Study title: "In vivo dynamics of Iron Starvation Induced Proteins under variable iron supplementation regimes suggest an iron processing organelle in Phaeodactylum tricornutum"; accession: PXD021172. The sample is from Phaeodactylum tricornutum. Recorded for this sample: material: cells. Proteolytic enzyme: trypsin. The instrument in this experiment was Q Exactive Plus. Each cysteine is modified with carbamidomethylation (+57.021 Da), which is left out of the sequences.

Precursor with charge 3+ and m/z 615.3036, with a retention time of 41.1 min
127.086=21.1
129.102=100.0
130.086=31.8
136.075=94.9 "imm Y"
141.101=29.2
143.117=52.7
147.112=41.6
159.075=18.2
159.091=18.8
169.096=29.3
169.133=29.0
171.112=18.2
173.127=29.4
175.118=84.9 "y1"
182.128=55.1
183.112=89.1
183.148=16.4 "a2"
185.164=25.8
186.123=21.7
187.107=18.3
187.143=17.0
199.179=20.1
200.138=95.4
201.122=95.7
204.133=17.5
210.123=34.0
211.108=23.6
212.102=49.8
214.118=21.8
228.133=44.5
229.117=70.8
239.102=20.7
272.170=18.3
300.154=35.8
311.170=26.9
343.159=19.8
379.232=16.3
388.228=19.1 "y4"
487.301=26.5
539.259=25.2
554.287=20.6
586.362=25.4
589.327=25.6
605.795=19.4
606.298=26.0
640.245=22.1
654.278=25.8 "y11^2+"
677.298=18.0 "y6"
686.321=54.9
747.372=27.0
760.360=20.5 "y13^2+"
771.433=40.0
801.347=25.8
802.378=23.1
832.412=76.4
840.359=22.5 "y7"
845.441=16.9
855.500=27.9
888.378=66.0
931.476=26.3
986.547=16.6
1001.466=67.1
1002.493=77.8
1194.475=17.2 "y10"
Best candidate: IPNVILCGHYECGGVR - 85%; else INPVILCGHYECGGVR - 5%
The peaks leave doubt about the order of one residue pair.
Formula: C79H126N24O23S2
Calculated mass: 1842.8869 Da
Backbone bonds with an ion: 7 of 15
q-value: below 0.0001
Protein match: Carbonic anhydrase (ptca2, Q5W8G5)
Location: 137-152